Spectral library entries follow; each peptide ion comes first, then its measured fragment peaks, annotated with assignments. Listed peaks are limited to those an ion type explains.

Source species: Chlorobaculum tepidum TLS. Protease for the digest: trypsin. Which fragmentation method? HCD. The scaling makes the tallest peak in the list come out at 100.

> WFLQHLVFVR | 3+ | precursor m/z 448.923
185.165 5 int LV-CO
213.160 3 int LV
214.155 4 int LQ-CO
219.149 10 int VF-CO
223.155 8 int HL-CO
233.165 33 int FL-CO
238.130 2 int QH-CO
242.150 5 int LQ
247.144 9 int VF
251.150 12 int HL
257.160 10 y2-NH3
261.160 8 int FL
266.124 6 int QH
274.187 10 y2
306.160 16 a2
334.153 4 b2
348.169 10 b5-NH3 2+
350.218 5 int HLV
360.228 3 int LVF
379.209 10 int LQH
385.737 34 y6 2+
404.229 8 y3-NH3
421.256 53 y3
443.245 2 p-NH3 3+
506.306 4 y8 2+
520.324 100 y4
526.278 5 int FLQH
558.270 8 b4-NH3
579.843 10 y9 2+
633.409 92 y5
695.331 6 b5-NH3
753.442 4 y6-NH3
770.467 78 y6
881.502 12 y7-NH3
898.525 30 y7
Probability: 0.99